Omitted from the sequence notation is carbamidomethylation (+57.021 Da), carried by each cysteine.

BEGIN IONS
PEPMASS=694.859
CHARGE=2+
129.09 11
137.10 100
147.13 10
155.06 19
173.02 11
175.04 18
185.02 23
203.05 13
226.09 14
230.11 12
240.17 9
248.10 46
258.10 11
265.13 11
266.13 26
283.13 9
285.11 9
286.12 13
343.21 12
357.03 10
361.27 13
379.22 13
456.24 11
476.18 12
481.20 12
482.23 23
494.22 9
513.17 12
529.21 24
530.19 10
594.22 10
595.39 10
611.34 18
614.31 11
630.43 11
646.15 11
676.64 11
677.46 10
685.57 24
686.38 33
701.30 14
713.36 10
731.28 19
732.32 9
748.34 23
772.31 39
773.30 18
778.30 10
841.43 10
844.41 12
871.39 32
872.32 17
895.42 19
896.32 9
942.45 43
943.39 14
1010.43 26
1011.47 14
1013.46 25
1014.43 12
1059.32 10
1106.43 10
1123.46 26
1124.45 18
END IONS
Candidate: EK[Label:13C(6)15N(2)]LDFHEAQQK[Label:13C(6)15N(2)] (prob. 99%)
Molecular formula: C48[13C]12H93N13[15N]4O20 | From protein: Zinc finger protein 638 (ZNF638, Q14966) | Protein positions: 85-95 | Protein's organism: Homo sapiens
Peaks accounted for: 137.10: y1-H2O, 248.10: b2-H2O, 1123.46: y9, 1010.43: y8, 266.13: b2, 482.23: y4, 748.34: y6, 731.28: y6-NH3, 895.42: y7, 155.06: y1, 611.34: y5, 1124.45: y9 iso1, 1011.47: y8 iso1, 361.27: b3-H2O, 379.22: b3, 476.18: b4-H2O, 265.13: y2-H2O, 630.43: y10++, 1106.43: b9, 778.30: b6, 594.22: y5-NH3, 494.22: b4, 283.13: y2, 732.32: y6-NH3 iso1, 896.32: y7 iso1

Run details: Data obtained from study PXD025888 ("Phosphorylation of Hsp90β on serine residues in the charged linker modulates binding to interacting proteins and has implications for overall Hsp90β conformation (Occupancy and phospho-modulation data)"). The sample was prepared from Homo sapiens. Hsp90β immunopurified, SDS-PAGE, trypsin/LysC digestion, SILAC heavy reference mixed 1:1; or miST digestion with TiO2 phosphopeptide enrichment. Orbitrap Fusion, nanoLC C18, PRM or DDA. Measurements were performed with Orbitrap Fusion as the instrument. Low-resolution MS/MS; allow 0.5 m/z on fragment masses.